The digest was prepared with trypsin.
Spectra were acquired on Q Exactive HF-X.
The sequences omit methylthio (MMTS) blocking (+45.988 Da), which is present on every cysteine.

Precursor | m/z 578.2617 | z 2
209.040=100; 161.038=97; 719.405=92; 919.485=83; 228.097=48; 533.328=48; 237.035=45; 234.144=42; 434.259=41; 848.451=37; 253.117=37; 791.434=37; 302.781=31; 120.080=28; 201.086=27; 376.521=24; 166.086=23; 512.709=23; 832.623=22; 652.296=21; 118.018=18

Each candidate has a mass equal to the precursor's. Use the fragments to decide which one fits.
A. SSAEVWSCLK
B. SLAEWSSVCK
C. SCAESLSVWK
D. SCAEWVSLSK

Choice D, SCAEWVSLSK. Matches (b and y ions) = 0 for A, 0 for B, 4 for C and 7 for D.

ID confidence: 0.99
Peak labels: a(2) at 209.040 | y(6) at 719.405 | y(8) at 919.485 | y(5) at 533.328 | b(2) at 237.035 | y(2) at 234.144 | y(4) at 434.259 | y(7) at 848.451 | internal AE at 201.086